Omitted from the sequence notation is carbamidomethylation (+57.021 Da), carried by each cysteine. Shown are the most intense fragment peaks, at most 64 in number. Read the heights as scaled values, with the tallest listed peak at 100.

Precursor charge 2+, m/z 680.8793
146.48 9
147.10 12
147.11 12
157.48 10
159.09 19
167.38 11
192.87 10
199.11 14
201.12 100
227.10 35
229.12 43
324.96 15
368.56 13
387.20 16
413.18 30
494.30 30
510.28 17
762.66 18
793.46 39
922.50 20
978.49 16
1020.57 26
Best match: DLIPEWLSFIK
Conf.: 99%
Modifications: none | Mass error: +0.2 ppm | Bonds covered: 6 of 10 | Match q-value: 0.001 | Measured neutral mass: 1359.744 Da | Termini: one end was not made by the enzyme | Order taken from the database: D1-L2, W6-L7, S8-I10
Identified fragments:
  147.11 y1
  159.09 Imm-W
  199.11 internal-PE-CO
  201.12 a2
  227.10 internal-PE
  229.12 b2
  387.20 internal-WLS
  413.18 internal-PEW
  494.30 y4
  510.28 y8++
  793.46 y6
  922.50 y7

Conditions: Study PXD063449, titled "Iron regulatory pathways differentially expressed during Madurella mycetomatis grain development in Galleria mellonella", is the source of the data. The sample originates from Madurella mycetomatis. Mycelia grown 7 days in iron-deplete medium, ground in liquid nitrogen, SDS lysis, FASP tryptic digest; 250 ng peptides on Dionex RSLCnano with Q Exactive, 2 h 13 min gradient, Top15 DDA; Proteome Discoverer search. Sample details: strain: MM55; material: mycelia; treatment: iron limitation; time: 7 days; medium: iron-deplete yeast nitrogen base with glucose and glutamine, pH 6.5; extract: SDS lysate, FASP tryptic digest. The digest was prepared with trypsin. Acquired on Q Exactive with HCD.